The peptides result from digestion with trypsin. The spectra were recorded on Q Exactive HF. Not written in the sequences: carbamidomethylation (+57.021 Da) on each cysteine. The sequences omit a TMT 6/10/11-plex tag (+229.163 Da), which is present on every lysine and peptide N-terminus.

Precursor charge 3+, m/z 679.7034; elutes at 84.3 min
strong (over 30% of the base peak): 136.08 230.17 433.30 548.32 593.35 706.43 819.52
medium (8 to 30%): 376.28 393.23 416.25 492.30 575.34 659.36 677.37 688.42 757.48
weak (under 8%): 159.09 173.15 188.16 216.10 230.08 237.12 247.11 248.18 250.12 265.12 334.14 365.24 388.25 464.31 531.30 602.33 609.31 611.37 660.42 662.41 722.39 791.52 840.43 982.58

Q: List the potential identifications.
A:
#1 YVTLIYTNYEN(deam)GK - 99%

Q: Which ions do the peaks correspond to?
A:
- 136.08: immonium Y
- 706.43: b4
- 433.30: y2
- 593.35: b3
- 230.17: tag ion
- 548.32: y3
- 819.52: b5
- 492.30: b2
- 393.23: b1
- 677.37: y4
- 688.42: b4-H2O
- 575.34: b3-H2O
- 376.28: y1
- 659.36: y4-H2O
- 216.10: int(TN)
- 265.12: int(YT)
- 365.24: a1
- 982.58: b6
- 791.52: a5
- 247.11: int(YT-H2O)
- 531.30: y3-NH3
- 840.43: y5
- 464.31: a2
- 237.12: int(YT-CO)

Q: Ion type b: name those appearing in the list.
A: b1, b2, b3, b4, b5 and b6.

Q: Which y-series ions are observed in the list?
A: y1, y2, y3, y4 and y5.

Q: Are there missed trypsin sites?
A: Missed sites: 0.

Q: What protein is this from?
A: Glutathione S-transferase P 1 (Gstp1, P19157), residues 104 to 116.